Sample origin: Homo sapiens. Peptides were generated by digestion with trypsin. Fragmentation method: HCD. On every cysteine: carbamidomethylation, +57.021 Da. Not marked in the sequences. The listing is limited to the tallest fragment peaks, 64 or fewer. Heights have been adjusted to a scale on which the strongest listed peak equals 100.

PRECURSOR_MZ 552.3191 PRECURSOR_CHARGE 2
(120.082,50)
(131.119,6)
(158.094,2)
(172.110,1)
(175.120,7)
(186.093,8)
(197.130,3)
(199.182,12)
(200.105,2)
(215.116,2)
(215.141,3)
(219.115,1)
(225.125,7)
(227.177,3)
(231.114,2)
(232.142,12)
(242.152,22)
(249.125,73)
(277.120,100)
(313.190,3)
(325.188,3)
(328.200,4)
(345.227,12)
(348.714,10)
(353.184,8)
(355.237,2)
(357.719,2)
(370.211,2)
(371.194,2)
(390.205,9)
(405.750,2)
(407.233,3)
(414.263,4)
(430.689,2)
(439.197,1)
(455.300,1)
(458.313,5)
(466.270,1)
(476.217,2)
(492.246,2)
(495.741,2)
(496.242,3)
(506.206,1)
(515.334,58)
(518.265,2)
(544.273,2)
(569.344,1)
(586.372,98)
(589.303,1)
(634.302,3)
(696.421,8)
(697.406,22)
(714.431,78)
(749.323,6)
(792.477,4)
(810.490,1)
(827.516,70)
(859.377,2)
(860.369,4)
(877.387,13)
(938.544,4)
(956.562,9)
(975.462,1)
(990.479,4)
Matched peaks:
* 175.120 = y1
* 232.142 = y2
* 345.227 = y3
* 458.313 = y4
* 515.334 = y5
* 586.372 = y6
* 714.431 = y7
* 357.719 = y7(2+)
* 827.516 = y8
* 414.263 = y8(2+)
* 956.562 = y9
* 277.120 = b2
* 390.205 = b3
* 518.265 = b4
* 589.303 = b5
* 158.094 = y1-17
* 215.116 = y2-17
* 328.200 = y3-17
* 569.344 = y6-17
* 697.406 = y7-17
* 810.490 = y8-17
* 405.750 = y8-17(2+)
* 938.544 = y9-18
* 249.125 = a2
* 172.110 = internal QA-28
* 199.182 = internal LL-28
* 200.105 = internal QA
* 227.177 = internal LL
* 242.152 = internal IQ
* 313.190 = internal IQA
* 353.184 = internal EIQ-18
* 355.237 = internal AGLL
* 370.211 = internal IQAG
* 371.194 = internal EIQ
* 120.082 = imm. F
Candidate peptides:
- FEIQAGLLGR, very strong, 99%
Mods: none | Molecular formula: C50H82N14O14 | Theoretical neutral mass: 1102.6135 Da | Protein match: DET1 homolog (DET1, Q7L5Y6) | Location: 499-508